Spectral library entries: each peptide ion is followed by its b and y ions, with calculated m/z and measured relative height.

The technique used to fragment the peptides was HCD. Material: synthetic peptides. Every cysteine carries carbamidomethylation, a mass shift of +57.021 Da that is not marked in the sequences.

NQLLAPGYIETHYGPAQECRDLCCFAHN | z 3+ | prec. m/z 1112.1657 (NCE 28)
243.109 100 b2+
270.120 9 y2+
341.157 4 y3+
356.193 88 b3+
469.277 28 b4+
488.225 2 y4+
540.314 14 b5+
648.256 3 y5+
808.286 2 y6+
917.875 5 y15++
921.371 4 y7+
999.406 3 y16++
1067.936 3 y17++
1118.459 7 y18++
1182.981 6 y19++
1239.523 6 y20++
1349.565 4 y22++
1398.092 65 y23++
1433.610 23 y24++
1490.152 10 y25++
1546.694 6 y26++
1834.742 3 y15+

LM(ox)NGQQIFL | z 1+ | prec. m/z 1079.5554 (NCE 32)
261.127 66 b2+
279.170 12 y2+
375.170 40 b3+
432.191 41 b4+
520.313 13 y4+
560.250 88 b5+
688.308 100 b6+
801.392 38 b7+

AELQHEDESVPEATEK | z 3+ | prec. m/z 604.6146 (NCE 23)
147.113 1 y1+
201.087 7 b2+
276.155 1 y2+
314.171 1 b3+
337.671 65 y6++
377.203 1 y3+
387.206 3 y7++
412.183 2 b7++
442.230 1 b4+
448.240 3 y4+
476.704 4 b8++
495.243 1 y9++
520.220 13 b9++
569.754 4 b10++
577.283 3 y5+
579.289 1 b5+
674.336 100 y6+
685.807 2 y12++
708.331 1 b6+
749.836 1 y13++
773.404 2 y7+
806.378 9 y14++
823.358 2 b7+
860.436 3 y8+
870.900 1 y15++
952.401 3 b8+
989.479 1 y9+
1039.433 15 b9+
1104.505 1 y10+
1138.501 6 b10+

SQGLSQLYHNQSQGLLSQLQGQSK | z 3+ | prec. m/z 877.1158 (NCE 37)
147.113 9 y1+
216.098 100 b2+
234.145 24 y2+
273.119 70 b3+
362.203 6 y3+
386.203 9 b4+
419.225 56 y4+
473.235 3 b5+
547.283 27 y5+
601.294 6 b6+
628.805 3 b11++
660.367 31 y6+
714.378 4 b7+
788.426 10 y7+
875.458 44 y8+
876.953 5 y16++
877.441 12 b8+
988.542 23 y9+
1101.626 5 y10+
1128.543 5 b10+
1158.648 10 y11+
1207.625 4 y22++
1256.602 9 b11+
1343.634 3 b12+
1373.738 7 y13+
1501.797 2 y14+
1615.840 3 y15+
1754.882 2 b16+

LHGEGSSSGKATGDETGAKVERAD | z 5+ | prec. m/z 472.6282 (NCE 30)
134.045 47 y1+
205.082 4 y2+
247.622 4 b5++
251.150 49 b2+
291.138 4 b6++
295.151 3 y5++
308.172 10 b3+
316.170 8 y9+++
334.654 11 b7++
359.198 17 y6++
361.183 10 y3+
378.170 3 b8++
394.717 8 y7++
423.227 73 y8++
437.214 26 b4+
473.751 100 y9++
490.226 32 y4+
494.236 25 b5+
506.246 6 b11++
516.594 15 y15+++
535.601 20 y16+++
538.273 24 y10++
548.248 4 b18+++
564.611 53 y17+++
581.268 19 b6+
585.281 4 b13++
589.294 51 y5+
593.622 46 y18+++
595.786 22 y11++
624.297 23 y12++
642.794 11 b14++
668.300 8 b7+
674.821 33 y13++
710.339 47 y14++
717.389 16 y6+
788.426 4 y7+
802.897 4 y16++
845.448 9 y8+
946.495 4 y9+

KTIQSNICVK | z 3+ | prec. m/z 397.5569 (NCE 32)
147.113 80 y1+
230.150 20 b2+
236.150 6 b4++
246.181 50 y2+
343.234 44 b3+
393.229 5 b7++
406.212 100 y3+
471.293 9 b4+
473.245 3 b8++
519.296 40 y4+
633.339 14 y5+
672.367 7 b6+
720.371 14 y6+

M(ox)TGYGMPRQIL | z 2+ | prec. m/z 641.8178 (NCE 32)
132.102 8 y1+
245.186 10 y2+
249.090 63 b2+
306.112 13 b3+
313.703 1 y5++
469.175 3 b4+
489.265 1 y8++
526.197 2 b5+
529.346 4 y4+
626.398 100 y5+
657.237 1 b6+
757.439 17 y6+
814.460 93 y7+
910.391 1 b8+
977.524 35 y8+
1034.545 82 y9+
1135.593 17 y10+

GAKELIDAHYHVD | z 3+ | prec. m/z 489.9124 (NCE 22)
134.045 28 y1+
233.113 22 y2+
335.651 10 y5++
371.169 69 y6++
485.225 13 y8++
499.287 9 b5+
606.288 15 y10++
618.312 100 b11++
670.336 21 y11++
727.398 26 b7+

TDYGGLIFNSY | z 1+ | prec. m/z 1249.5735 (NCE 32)
182.081 4 y1+
217.082 8 b2+
269.113 13 y2+
380.145 8 b3+
383.156 9 y3+
437.167 6 b4+
494.188 49 b5+
530.225 5 y4+
607.272 100 b6+
643.309 2 y5+
720.356 16 b7+
867.425 2 b8+

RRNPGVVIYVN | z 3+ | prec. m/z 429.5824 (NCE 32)
133.061 65 y1+
232.129 3 y2+
340.701 13 b6++
390.235 62 b7++
427.252 3 b3+
446.777 100 b8++
528.309 96 b9++
577.843 9 b10++
680.395 4 b6+
763.435 3 y7+
779.464 9 b7+
892.548 12 b8+
1055.611 5 b9+

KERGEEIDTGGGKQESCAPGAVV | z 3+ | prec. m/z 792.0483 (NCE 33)
118.086 12 y1+
217.155 55 y2+
365.180 6 b6++
414.246 7 b3+
421.722 11 b7++
442.266 67 y5+
479.235 29 b8++
529.759 11 b9++
558.270 8 b10++
586.781 6 b11++
600.310 10 b5+
615.291 13 b12++
679.339 8 b13++
729.353 24 b6+
743.368 13 b14++
807.890 17 b15++
842.437 22 b7+
851.406 13 b16++
931.421 18 b17++
957.464 46 b8+
966.939 100 b18++
980.949 5 y20++
1043.977 19 b20++
1058.511 7 b9+
1079.495 38 b21++
1115.533 8 b10+
1172.554 5 b11+
1229.576 6 b12+

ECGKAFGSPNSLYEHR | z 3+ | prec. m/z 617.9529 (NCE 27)
175.119 19 y1+
290.081 9 b2+
302.646 7 y4++
312.178 19 y2+
359.188 12 y5++
402.704 12 y6++
419.182 4 b8++
441.220 22 y3+
467.708 3 b9++
508.251 75 y8++
524.729 4 b10++
546.234 5 b5+
551.767 4 y9++
568.245 9 b11++
580.278 8 y10++
604.284 100 y4+
653.812 11 y11++
689.331 13 y12++
693.302 5 b6+
717.368 34 y5+
750.324 4 b7+
781.889 26 y14++
804.400 41 y6+
837.356 25 b8+
839.370 3 b15++
861.904 4 y15++
918.443 23 y7+
1015.496 15 y8+
1048.452 2 b10+
1135.484 3 b11+
1159.549 3 y10+
1248.568 2 b12+